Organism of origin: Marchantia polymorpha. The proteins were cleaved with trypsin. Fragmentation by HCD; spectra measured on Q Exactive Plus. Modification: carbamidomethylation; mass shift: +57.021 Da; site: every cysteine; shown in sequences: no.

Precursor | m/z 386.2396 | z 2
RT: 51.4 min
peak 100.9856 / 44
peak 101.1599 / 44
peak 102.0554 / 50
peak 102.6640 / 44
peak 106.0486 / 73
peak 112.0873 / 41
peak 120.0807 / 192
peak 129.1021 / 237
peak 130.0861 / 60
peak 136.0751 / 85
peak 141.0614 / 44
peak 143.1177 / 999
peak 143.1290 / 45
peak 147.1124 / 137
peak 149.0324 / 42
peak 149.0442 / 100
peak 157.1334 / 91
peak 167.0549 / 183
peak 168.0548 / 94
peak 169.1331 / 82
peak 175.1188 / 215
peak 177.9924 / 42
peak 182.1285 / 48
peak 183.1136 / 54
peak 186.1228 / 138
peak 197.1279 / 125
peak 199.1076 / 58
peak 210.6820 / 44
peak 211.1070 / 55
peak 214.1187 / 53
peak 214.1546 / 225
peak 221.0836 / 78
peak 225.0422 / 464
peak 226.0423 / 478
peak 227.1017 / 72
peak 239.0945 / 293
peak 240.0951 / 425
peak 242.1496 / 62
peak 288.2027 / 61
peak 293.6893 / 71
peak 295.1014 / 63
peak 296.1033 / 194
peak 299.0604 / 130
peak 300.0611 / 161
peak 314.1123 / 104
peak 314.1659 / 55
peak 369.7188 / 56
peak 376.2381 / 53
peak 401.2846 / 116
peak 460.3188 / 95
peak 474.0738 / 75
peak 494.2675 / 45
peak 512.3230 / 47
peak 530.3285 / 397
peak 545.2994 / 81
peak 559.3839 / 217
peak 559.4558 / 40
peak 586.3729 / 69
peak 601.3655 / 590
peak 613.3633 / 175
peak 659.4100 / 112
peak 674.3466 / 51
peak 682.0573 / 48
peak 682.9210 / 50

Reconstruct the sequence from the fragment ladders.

In neutral form, the 2+ precursor at m/z 386.2396 has a mass of 770.465 Da.

Reading from the C-terminal end, the y series starts at water plus a proton (19.018):
y1 175.1188: +156.1010 = R
y2 288.2027: +113.0839 = L/I
y3 401.2846: +113.0819 = L/I
y4 530.3285: +129.0439 = E
y5 601.3655: +71.0370 = A
What is left from the last y ion to MH+: 170.11 = a gap consistent with A + V, or G + L/I

That gives <170.11>AELLR; these steps do not settle the rest. L is written for L/I.

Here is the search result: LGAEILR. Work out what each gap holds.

- LG: calculated 170.106, observed 170.11
Peptide mass: 770.465 Da (calculated).

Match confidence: probable, 95%
Assignments:
175.1188 → y1+
288.2027 → y2+
401.2846 → y3+
530.3285 → y4+
601.3655 → y5+
242.1496 → b3+
512.3230 → y4-H2O+
143.1177 → a2+
214.1546 → a3+
102.0554 → immonium E
112.0873 → immonium R-NH3